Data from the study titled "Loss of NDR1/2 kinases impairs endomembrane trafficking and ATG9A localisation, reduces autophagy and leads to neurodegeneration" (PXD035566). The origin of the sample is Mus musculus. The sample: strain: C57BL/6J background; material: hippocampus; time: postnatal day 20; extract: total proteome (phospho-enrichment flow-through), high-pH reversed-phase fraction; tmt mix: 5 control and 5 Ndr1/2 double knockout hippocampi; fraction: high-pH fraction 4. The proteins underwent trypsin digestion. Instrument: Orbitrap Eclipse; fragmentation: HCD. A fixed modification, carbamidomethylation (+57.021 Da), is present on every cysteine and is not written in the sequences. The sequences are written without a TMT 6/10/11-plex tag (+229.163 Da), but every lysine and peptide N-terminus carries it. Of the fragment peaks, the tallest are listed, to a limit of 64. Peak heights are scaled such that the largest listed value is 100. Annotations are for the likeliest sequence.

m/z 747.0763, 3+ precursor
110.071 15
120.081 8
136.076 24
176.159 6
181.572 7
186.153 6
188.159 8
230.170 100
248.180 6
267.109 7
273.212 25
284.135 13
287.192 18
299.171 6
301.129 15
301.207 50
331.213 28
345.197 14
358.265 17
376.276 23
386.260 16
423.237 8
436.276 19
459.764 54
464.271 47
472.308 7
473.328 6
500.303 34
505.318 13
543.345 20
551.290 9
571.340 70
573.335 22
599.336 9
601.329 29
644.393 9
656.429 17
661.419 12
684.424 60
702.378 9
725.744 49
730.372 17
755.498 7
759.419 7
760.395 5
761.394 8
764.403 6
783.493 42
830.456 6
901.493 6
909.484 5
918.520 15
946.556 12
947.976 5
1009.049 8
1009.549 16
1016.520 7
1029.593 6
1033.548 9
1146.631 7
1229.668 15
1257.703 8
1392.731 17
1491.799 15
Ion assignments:
376.28 → y1 +K
505.32 → y2 +E
661.42 → y3 +R
331.21 → y3++
918.52 → y6 +AAD
459.76 → y6++
1033.55 → y7 +D
1146.63 → y8 +I
287.19 → b1 +G
386.26 → b2 +V
500.30 → b3 +N
571.34 → b4 +A
684.42 → b5 +I
783.49 → b6 +V
946.56 → b7 +Y
1392.73 → b11
644.39 → y3-NH3
759.42 → y4-NH3
830.46 → y5-NH3
901.49 → y6-NH3
1016.52 → y7-NH3
1229.67 → y9-CH4SO
1491.80 → y11-CH4SO
1029.59 → b8-CH4SO
1257.70 → b10-CH4SO
358.27 → a2
472.31 → a3
543.35 → a4
656.43 → a5
755.50 → a6
725.74 → parent-CH4SO+++
299.17 → int(NAI)
136.08 → imm(Y)
230.17 → whole tag
Plausible peptides:
1. GVNAIVYM(+15.99)IDAADREK (confidence 99%)
Modified residues: oxidation on M8; Monoisotopic mass: 2238.2084 Da; Mass error: -0.6 ppm; Bonds covered: 14 of 15; From protein: ADP-ribosylation factor-like protein 8B (Arl8b, Q9CQW2); Observed mass: 2238.207 Da; Order taken from the database: A12-D13